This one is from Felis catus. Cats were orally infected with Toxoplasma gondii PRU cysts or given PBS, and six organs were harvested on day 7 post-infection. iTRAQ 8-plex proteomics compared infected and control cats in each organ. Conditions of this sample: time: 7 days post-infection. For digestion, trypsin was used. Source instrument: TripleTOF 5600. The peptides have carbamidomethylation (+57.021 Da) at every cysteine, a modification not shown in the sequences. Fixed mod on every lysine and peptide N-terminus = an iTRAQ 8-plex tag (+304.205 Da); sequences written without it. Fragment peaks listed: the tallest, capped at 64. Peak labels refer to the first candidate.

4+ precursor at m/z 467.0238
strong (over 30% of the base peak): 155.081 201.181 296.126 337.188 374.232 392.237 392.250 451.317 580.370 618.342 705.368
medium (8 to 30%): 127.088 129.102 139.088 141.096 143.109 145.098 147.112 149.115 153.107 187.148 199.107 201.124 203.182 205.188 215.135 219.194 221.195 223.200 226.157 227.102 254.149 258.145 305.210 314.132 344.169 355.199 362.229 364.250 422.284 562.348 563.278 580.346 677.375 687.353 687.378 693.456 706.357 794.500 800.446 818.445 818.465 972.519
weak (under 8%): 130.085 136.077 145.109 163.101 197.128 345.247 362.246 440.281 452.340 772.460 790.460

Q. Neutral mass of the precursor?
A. The expression (m/z − 1.00728) × 4 evaluates to 1864.066 Da.

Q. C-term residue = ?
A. Lysine, i.e. K.

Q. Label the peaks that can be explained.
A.
m/z 451.317: y1
m/z 580.370: y2
m/z 693.456: y3
m/z 794.500: y4
m/z 392.250: b1
m/z 618.342: b3
m/z 705.368: b4
m/z 818.465: b5
m/z 972.519: b7
m/z 562.348: y2-H2O
m/z 687.353: b4-H2O
m/z 800.446: b5-H2O
m/z 364.250: a1
m/z 258.145: internal-GVT
m/z 355.199: internal-SLPG

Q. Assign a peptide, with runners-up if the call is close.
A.
  SPESLPGVTLEK (prob. 0.99)